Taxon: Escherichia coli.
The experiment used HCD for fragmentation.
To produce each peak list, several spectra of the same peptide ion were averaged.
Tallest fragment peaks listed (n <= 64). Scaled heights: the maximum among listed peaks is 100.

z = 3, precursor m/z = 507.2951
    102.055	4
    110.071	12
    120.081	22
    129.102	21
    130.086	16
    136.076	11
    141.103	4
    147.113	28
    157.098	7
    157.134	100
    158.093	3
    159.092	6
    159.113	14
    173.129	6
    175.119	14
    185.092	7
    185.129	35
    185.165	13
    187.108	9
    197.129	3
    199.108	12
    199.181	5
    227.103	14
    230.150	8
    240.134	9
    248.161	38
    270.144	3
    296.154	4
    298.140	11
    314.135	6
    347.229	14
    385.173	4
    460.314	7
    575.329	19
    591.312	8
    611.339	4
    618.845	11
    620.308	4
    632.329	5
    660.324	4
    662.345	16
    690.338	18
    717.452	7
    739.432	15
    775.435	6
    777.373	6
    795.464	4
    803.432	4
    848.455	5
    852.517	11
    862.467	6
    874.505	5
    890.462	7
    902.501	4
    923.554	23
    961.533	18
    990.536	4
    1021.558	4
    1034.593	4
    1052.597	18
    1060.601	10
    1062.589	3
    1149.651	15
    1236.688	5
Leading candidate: ALVSPEAIGSLIVTK with a sodium ion in place of a proton (+21.982 Da) (unlocalised)
Est. probability: 99%
Protein's organism: Escherichia coli
Peak labels:
y1+ 147.113
y2+ 248.161
y3+ 347.229
y4+ 460.314
y7+ 717.452
y10+ 1052.597
y11+ 1149.651
y11++ 575.329
y12+ 1236.688
y12++ 618.845
b2+ 185.129
b7+ 690.338
b8+ 803.432
y1-H2O+ 129.102
y1-NH3+ 130.086
y2-H2O+ 230.150
y10-H2O+ 1034.593
a2+ 157.134
a7+ 662.345
a8+ 775.435
int(SP-CO) 157.098
int(VS-CO) 159.113
int(SP) 185.092
int(VS) 187.108